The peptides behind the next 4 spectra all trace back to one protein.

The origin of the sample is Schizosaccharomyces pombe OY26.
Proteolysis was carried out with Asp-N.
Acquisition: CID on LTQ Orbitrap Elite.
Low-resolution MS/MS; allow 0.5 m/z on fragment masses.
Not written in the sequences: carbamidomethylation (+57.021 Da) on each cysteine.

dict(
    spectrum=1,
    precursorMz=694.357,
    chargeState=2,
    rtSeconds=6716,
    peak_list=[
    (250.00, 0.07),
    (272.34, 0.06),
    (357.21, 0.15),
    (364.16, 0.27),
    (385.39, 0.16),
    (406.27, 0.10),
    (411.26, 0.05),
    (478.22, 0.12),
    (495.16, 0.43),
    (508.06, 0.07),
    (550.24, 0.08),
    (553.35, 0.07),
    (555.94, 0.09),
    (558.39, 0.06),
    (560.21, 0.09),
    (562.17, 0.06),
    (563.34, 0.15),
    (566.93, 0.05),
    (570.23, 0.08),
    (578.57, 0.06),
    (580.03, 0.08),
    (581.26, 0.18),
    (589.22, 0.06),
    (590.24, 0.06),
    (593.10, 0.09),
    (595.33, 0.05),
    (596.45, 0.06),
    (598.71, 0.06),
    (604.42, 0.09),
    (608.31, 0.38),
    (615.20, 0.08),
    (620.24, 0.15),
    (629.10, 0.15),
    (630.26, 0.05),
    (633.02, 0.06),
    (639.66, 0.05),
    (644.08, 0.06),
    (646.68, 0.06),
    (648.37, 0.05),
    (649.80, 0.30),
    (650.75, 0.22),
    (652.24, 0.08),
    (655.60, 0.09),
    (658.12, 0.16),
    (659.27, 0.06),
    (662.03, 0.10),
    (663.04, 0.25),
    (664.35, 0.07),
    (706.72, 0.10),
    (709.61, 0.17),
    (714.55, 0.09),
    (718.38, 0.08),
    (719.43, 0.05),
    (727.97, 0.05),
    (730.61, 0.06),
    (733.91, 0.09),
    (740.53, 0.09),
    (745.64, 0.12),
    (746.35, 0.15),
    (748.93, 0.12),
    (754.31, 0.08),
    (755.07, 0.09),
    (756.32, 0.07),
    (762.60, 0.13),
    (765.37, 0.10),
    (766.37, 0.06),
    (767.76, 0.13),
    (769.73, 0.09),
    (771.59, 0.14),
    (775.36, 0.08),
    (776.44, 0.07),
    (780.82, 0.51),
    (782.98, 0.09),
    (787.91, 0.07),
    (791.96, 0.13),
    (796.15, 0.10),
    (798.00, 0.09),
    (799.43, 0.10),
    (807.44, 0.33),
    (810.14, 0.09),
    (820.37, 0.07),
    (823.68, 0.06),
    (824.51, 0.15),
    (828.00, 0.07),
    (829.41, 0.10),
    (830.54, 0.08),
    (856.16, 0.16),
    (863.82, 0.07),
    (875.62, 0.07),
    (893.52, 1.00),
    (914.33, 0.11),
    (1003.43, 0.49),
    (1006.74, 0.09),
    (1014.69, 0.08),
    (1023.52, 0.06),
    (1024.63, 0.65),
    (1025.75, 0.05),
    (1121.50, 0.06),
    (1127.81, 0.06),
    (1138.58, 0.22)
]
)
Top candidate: TLGLPVQAIMNCA
Confidence: 0.99
Peak assignments: 250.00 (y2); 272.34 (b3); 357.21 (a4); 364.16 (y3); 385.39 (b4); 478.22 (y4-NH3); 495.16 (y4); 563.34 (b6-H2O); 581.26 (b6); 590.24 (y5-H2O); 608.31 (y5); 709.61 (b7); 762.60 (b8-H2O); 807.44 (y7); 875.62 (b9-H2O); 893.52 (b9); 1003.43 (y9); 1006.74 (b10-H2O); 1024.63 (b10); 1025.75 (b10 13C); 1138.58 (b11)

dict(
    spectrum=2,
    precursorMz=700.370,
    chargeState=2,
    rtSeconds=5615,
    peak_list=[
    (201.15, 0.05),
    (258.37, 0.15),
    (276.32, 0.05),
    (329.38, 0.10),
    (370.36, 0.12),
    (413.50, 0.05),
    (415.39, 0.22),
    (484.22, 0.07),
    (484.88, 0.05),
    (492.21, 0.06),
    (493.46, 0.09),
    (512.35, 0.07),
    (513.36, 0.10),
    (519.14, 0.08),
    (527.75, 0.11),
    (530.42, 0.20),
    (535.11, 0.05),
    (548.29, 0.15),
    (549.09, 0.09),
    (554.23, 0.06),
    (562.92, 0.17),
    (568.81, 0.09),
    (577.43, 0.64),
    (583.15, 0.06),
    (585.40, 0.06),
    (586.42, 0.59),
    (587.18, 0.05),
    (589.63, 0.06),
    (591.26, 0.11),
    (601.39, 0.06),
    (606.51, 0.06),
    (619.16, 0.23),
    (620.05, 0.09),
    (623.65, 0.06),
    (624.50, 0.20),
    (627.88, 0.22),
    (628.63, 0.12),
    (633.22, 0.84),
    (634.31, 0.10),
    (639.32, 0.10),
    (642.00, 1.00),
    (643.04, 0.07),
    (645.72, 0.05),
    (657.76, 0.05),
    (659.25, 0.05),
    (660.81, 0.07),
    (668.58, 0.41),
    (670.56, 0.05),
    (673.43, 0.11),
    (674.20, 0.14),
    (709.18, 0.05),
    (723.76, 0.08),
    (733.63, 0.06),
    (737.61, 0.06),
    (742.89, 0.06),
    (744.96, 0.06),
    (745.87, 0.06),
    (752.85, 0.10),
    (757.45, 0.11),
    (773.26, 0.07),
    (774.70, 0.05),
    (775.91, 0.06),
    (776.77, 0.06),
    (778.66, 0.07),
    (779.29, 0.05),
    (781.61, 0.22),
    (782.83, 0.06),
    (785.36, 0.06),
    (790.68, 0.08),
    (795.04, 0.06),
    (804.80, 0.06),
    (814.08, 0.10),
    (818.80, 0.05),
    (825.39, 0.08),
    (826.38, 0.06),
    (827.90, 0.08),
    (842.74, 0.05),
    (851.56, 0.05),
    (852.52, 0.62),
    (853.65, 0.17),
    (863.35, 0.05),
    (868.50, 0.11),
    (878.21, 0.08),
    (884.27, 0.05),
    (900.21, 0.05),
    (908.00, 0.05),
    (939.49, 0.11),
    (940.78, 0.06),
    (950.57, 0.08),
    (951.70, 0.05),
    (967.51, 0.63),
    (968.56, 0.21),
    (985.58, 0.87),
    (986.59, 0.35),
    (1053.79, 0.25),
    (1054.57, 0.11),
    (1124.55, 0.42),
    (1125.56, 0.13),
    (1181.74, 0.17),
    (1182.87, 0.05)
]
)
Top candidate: DLWPRIASNAGTV
Confidence: 0.99
Peak assignments: 276.32 (y3); 415.39 (b3); 493.46 (y10^2); 512.35 (b4); 530.42 (y6-H2O); 548.29 (y6); 586.42 (y11^2); 601.39 (y7-H2O); 619.16 (y7); 620.05 (y7 13C); 642.00 (b12^2); 668.58 (b5); 781.61 (b6); 852.52 (b7); 853.65 (b7 13C); 939.49 (b8); 985.58 (y10); 986.59 (y10 13C); 1053.79 (b9); 1124.55 (b10); 1125.56 (b10 13C); 1181.74 (b11); 1182.87 (b11 13C)

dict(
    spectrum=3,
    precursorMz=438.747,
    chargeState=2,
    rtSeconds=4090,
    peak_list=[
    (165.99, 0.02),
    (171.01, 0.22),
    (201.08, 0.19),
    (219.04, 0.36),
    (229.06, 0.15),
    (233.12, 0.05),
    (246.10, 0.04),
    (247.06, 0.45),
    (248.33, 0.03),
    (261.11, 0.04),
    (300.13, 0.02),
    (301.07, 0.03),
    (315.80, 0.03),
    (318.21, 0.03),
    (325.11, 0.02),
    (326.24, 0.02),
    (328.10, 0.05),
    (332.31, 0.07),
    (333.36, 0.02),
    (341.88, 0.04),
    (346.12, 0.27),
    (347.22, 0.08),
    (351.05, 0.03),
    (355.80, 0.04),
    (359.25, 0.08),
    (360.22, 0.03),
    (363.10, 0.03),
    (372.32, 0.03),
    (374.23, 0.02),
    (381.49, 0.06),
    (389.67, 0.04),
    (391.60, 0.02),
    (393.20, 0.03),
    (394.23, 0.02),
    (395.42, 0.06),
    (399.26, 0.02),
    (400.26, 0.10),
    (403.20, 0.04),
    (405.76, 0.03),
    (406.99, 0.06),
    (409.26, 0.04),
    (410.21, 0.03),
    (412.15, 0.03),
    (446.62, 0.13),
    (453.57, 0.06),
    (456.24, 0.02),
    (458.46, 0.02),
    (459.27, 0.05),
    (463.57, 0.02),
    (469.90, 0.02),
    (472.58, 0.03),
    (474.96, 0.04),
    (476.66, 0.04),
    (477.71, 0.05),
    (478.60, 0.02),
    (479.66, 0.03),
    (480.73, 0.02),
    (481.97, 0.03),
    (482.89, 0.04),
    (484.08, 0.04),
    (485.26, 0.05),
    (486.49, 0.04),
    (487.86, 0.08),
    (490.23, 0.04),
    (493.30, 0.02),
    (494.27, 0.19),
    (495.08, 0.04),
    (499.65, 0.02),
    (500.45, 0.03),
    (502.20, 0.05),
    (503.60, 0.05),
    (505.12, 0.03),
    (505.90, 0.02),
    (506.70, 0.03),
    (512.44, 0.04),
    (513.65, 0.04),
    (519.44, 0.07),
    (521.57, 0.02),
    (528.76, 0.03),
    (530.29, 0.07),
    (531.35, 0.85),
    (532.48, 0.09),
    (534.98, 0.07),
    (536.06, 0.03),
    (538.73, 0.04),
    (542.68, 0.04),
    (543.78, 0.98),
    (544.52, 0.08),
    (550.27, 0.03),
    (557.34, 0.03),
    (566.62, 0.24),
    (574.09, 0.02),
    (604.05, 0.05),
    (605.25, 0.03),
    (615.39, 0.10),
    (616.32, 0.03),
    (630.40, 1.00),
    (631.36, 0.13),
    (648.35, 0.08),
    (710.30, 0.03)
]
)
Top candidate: DMVLATVK
Confidence: 0.99
Peak assignments: 219.04 (a2); 229.06 (b2-H2O); 246.10 (y2); 247.06 (b2); 328.10 (b3-H2O); 346.12 (b3); 347.22 (y3); 400.26 (y4-H2O); 459.27 (b4); 530.29 (b5); 531.35 (y5); 532.48 (y5 13C); 630.40 (y6)

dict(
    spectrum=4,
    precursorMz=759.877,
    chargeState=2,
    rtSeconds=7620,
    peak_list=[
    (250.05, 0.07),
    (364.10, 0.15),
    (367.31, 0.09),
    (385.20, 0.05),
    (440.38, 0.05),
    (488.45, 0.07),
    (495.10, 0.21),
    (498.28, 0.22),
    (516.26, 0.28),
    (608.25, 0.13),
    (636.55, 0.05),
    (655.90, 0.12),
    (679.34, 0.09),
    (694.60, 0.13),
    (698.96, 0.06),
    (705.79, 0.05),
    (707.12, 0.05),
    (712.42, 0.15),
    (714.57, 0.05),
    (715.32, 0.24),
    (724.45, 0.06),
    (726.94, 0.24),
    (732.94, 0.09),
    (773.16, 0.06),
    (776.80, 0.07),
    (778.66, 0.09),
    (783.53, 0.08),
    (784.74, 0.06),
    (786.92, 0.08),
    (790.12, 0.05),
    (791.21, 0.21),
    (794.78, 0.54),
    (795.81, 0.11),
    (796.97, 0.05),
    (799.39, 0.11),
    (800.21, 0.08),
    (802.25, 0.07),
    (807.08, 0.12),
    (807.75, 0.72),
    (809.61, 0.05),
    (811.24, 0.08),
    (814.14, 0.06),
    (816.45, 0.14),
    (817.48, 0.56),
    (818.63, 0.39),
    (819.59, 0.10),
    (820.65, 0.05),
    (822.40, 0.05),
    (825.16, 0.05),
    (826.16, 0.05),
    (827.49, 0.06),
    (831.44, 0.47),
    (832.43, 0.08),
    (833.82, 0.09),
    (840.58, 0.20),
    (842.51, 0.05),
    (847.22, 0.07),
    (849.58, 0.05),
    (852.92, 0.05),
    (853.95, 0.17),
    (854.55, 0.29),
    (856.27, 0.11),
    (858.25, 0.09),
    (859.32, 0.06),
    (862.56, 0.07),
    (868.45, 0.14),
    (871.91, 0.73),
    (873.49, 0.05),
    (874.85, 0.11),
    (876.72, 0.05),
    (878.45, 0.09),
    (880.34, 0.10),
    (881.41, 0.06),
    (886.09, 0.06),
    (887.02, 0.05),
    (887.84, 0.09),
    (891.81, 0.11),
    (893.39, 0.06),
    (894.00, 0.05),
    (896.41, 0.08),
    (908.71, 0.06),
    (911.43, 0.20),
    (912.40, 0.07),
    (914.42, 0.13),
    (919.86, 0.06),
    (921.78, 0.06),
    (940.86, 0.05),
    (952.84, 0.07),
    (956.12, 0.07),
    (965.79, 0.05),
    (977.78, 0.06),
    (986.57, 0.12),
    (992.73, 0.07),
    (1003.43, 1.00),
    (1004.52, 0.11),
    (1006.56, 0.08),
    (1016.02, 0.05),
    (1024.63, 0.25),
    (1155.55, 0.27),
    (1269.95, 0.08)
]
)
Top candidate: MTLGLPVQAIMNCA
Confidence: 0.99
Peak assignments: 250.05 (y2); 364.10 (y3); 385.20 (b4-H2O); 495.10 (y4); 498.28 (b5-H2O); 516.26 (b5); 608.25 (y5); 679.34 (y6); 712.42 (b7); 822.40 (b8-H2O); 840.58 (b8); 893.39 (b9-H2O); 911.43 (b9); 912.40 (b9 13C); 1003.43 (y9); 1004.52 (y9 13C); 1006.56 (b10-H2O); 1024.63 (b10); 1155.55 (b11 or y11-H2O)

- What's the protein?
  Large ribosomal subunit protein uL14A (rpl2301, P0CT60).

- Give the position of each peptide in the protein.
  MTLGLPVQAIMNCA (15-28), TLGLPVQAIMNCA (16-28), DMVLATVK (58-65), DLWPRIASNAGTV (126-138).

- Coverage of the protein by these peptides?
  They cover 25% of the protein, 35 of its 139 residues.